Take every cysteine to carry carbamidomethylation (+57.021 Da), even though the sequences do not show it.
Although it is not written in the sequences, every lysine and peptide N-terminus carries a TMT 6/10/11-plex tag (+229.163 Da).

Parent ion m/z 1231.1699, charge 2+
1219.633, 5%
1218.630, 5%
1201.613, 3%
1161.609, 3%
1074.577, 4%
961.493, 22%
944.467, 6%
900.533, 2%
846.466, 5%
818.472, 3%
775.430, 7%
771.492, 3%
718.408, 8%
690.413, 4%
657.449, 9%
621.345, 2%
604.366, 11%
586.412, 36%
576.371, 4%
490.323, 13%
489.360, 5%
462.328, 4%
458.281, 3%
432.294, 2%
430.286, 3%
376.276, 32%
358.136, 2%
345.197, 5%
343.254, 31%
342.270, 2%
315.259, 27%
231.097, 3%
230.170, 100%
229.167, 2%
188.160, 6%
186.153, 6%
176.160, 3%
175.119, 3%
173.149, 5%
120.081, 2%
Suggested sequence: IFNNGADLSGITEENAPLK
Estimated probability: 99%
Competing matches: none
Mods: only the fixed ones
Formula: C103[13C]8H179N25[15N]2O35
Theoretical neutral mass: 2460.3266 Da
Precursor error: -0.5 ppm
Bonds covered: 16 of 18
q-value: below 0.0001
Precursor neutral mass: 2460.325 Da
Fragment annotation:
| m/z | ion |
|---|---|
| 376.276 | y1+ |
| 489.360 | y2+ |
| 586.412 | y3+ |
| 657.449 | y4+ |
| 771.492 | y5+ |
| 900.533 | y6+ |
| 343.254 | b1+ |
| 490.323 | b2+ |
| 604.366 | b3+ |
| 718.408 | b4+ |
| 775.430 | b5+ |
| 846.466 | b6+ |
| 961.493 | b7+ |
| 1074.577 | b8+ |
| 1161.609 | b9+ |
| 1218.630 | b10+ |
| 944.467 | b7-NH3+ |
| 1201.613 | b10-NH3+ |
| 315.259 | a1+ |
| 462.328 | a2+ |
| 576.371 | a3+ |
| 690.413 | a4+ |
| 818.472 | a6+ |
| 231.097 | int(TE) |
| 358.136 | int(NGAD) |
| 120.081 | immonium F |
| 230.170 | whole tag |
| 1219.633 | b10+ isotope |

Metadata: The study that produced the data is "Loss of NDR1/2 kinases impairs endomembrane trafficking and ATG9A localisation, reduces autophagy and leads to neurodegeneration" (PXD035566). The sample originates from Mus musculus. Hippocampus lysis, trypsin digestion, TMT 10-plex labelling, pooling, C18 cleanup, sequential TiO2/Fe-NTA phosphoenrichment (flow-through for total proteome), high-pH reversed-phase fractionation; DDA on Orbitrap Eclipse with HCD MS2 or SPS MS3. Sample details: strain: C57BL/6J background; material: hippocampus; time: postnatal day 20; extract: total proteome (phospho-enrichment flow-through), high-pH reversed-phase fraction; tmt mix: 5 control and 5 Ndr1/2 double knockout hippocampi; fraction: high-pH fraction 4. The digestion used trypsin. Data were collected with HCD fragmentation on Orbitrap Eclipse.